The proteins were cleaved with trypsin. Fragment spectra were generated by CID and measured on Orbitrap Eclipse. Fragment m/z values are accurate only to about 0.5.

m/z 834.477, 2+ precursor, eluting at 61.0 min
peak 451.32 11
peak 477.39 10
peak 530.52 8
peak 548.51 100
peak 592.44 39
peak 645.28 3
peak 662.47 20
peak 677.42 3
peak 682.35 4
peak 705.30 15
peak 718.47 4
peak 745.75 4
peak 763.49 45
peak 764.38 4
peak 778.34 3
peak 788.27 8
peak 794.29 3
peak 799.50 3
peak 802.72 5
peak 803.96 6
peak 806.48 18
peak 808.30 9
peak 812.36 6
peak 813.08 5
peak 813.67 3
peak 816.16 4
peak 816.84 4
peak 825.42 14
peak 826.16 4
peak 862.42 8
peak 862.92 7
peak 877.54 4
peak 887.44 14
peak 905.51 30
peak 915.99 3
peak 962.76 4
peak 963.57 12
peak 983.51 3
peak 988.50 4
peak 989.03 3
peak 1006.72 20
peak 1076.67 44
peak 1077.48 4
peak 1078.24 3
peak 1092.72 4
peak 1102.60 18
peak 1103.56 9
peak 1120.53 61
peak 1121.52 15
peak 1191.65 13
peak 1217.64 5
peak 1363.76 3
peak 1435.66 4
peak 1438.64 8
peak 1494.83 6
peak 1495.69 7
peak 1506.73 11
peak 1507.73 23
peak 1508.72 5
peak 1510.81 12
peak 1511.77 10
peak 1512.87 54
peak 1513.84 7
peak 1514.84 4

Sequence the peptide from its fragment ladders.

Neutral precursor mass: 1666.939 Da, from m/z 834.477 at charge 2+.

y ions read from the C-terminal end; the starting point is water plus a proton (19.018):
y1 451.32: +432.30 = K(+304.21)
y2 548.51: +97.19 = P
y3 662.47: +113.96 = N
y4 763.49: +101.02 = T
y6 963.57: +200.08 = a gap, perhaps A + E, or L/I + S, or T + V
y7 1076.67: +113.10 = L/I
y8 1191.65: +114.98 = D
From the last y ion up to MH+: 476.30 = a gap, perhaps A + T, or D + G, after taking off the terminal +304.21

b ions: N-terminus first, starting mass one proton (1.007):
b2 477.39: +476.38 = a gap, perhaps A + T, or D + G, after taking off the terminal +304.21
b3 592.44: +115.05 = D
b4 705.30: +112.86 = L/I
b5 806.48: +101.18 = T
b6 905.51: +99.03 = V
b7 1006.72: +101.21 = T
b8 1120.53: +113.81 = N
b9 1217.64: +97.11 = P
Step from the last b ion to MH+ less water: 432.30 = K(+304.21)

So far the sequence reads [gap 476.38]DLTVTNPK[TMTpro], with masses in place of the unread parts. Read L as L or I.

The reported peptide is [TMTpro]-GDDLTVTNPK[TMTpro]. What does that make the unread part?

476.38: [TMTpro]-GD, 476.256 by calculation
The peptide's calculated mass is 1666.939 Da.

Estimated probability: 0.99
Peak annotations: 451.32 [y1], 477.39 [b2], 548.51 [y2], 592.44 [b3], 662.47 [y3], 677.42 [a4], 705.30 [b4], 763.49 [y4], 764.38 [y4 M+1], 806.48 [b5], 825.42 [precursor-H2O++], 877.54 [a6], 887.44 [b6-H2O], 905.51 [b6], 963.57 [y6], 988.50 [b7-H2O], 1006.72 [b7], 1076.67 [y7], 1077.48 [y7 M+1], 1102.60 [b8-H2O], 1120.53 [b8], 1121.52 [b8 M+1], 1191.65 [y8], 1217.64 [b9]